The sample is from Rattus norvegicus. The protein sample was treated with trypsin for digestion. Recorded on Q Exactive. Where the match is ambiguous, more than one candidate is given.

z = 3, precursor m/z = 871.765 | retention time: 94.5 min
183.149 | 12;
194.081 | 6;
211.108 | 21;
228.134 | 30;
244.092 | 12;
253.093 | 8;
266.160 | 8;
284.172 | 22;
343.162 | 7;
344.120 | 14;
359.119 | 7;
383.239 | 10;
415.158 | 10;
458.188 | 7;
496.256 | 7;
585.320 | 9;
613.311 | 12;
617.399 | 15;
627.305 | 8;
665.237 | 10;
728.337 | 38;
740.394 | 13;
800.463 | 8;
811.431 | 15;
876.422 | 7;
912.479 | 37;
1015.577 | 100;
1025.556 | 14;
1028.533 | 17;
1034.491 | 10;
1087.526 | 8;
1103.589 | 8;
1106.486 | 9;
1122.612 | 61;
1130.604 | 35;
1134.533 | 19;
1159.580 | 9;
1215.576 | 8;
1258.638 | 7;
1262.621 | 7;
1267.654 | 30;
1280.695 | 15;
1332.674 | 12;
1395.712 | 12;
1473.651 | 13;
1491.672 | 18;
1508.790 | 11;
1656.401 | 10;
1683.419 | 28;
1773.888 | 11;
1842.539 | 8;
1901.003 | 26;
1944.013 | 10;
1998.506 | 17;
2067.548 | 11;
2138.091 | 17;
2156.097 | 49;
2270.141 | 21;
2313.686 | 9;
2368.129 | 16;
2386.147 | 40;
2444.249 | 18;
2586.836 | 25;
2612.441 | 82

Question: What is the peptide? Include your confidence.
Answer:
- VQDDPDGLHQLDGTPLTAEDIVHK (0.99)

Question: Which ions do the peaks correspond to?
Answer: 211.108 [b2-NH3], 228.134 [b2], 266.160 [y2-H2O], 284.172 [y2], 343.162 [b3], 359.119 [int QDD], 383.239 [y3], 458.188 [b4], 740.394 [y6], 811.431 [y7], 912.479 [y8], 1025.556 [y9], 1122.612 [y10], 1280.695 [y12], 1395.712 [y13], 1473.651 [b14-H2O], 1491.672 [b14], 1508.790 [y14], 1944.013 [y18], 2138.091 [y20-H2O], 2156.097 [y20], 2368.129 [y22-H2O], 2386.147 [y22]

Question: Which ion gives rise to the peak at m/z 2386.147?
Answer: m/z 2386.147 is assigned as y22, that is, the last 22 residues (DDPDGLHQLDGTPLTAEDIVHK), charge 1+.

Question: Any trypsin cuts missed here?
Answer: It has none.

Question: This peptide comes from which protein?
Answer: Secretogranin-3 (Scg3, P47868), residues 134 to 157.

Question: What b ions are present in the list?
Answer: b2, b3, b4 and b14.